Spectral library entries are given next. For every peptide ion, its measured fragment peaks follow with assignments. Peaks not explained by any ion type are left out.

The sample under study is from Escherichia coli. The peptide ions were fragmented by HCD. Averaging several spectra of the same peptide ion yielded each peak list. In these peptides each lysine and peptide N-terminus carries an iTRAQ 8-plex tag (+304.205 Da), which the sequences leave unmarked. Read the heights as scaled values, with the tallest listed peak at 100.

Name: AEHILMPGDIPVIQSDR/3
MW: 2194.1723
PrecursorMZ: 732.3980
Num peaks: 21
104.054 8 imm M
110.072 85 imm H
155.082 6 int PG
169.135 11 int PV-CO
175.120 28 y1
197.129 11 int PV
270.110 38 int PGD
305.211 11 tag ion
321.679 100 b3++
376.248 14 b1
378.222 45 b4++
434.764 20 b5++
505.294 42 b2
614.359 9 a3
642.352 44 b3
755.437 12 b4
814.447 38 y7
868.522 10 b5
927.532 15 y8
1099.581 6 y10
1196.634 32 y11
Posterior probability: 0.99

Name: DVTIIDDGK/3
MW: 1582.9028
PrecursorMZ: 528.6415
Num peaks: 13
229.119 14 int ID
305.211 32 tag ion
420.239 94 b1
451.318 36 y1
508.340 65 y2
519.308 45 b2
602.346 100 b3-H2O
620.357 85 b3
623.368 28 y3
715.430 16 b4-H2O
733.442 33 b4
738.396 44 y4
851.478 12 y5
Posterior probability: 0.99

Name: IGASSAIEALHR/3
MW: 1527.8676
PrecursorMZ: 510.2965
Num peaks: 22
102.056 19 imm E
110.072 87 imm H
129.067 15 int GA
175.120 84 y1
295.152 21 y2-NH3
305.211 35 tag ion
312.180 28 y2
418.297 71 b1
425.266 19 y3
475.318 70 b2
496.303 59 y4
546.357 43 b3
607.335 14 y5-H2O
615.378 18 b4-H2O
625.346 100 y5
633.390 19 b4
702.412 37 b5-H2O
720.421 25 b5
738.431 37 y6
773.450 17 b6-H2O
791.460 29 b6
809.469 18 y7
Posterior probability: 0.99